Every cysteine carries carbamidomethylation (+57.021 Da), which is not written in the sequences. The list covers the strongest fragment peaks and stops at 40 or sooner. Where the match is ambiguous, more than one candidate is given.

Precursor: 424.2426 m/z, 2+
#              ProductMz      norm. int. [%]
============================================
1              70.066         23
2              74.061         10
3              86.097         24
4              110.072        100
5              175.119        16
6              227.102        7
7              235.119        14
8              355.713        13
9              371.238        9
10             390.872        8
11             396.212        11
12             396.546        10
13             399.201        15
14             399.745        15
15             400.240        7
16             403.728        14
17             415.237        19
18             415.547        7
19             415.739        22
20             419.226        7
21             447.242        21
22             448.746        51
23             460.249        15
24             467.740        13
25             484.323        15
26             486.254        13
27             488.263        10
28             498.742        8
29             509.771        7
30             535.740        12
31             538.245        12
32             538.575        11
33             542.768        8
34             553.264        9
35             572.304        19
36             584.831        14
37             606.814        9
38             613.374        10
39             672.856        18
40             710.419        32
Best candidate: HPELPVR 0.99
Modifications: none; Molecular formula: C38H62N12O10; Monoisotopic mass: 846.4712 Da; Precursor error: -0.6 ppm; Intensity explained: 43%; Precursor neutral mass: 846.471 Da
Ion assignments:
175.119 → y1 +R
371.238 → y3 +PV
484.323 → y4 +L
613.374 → y5 +E
710.419 → y6 +P
355.713 → y6++
235.119 → b2 +HP
415.237 → precursor-H2O++
227.102 → internal PE
70.066 → P immonium
86.097 → L/I immonium
110.072 → H immonium

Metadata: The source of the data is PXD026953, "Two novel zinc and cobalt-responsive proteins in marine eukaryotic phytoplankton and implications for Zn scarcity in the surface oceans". Sample details: organism: Thalassiosira pseudonana; strain: CCMP1335; material: whole cells; treatment: zinc added (no cobalt); time: log phase; medium: EDTA-buffered trace metal seawater medium. The digestion used trypsin. Data acquired on Q Exactive.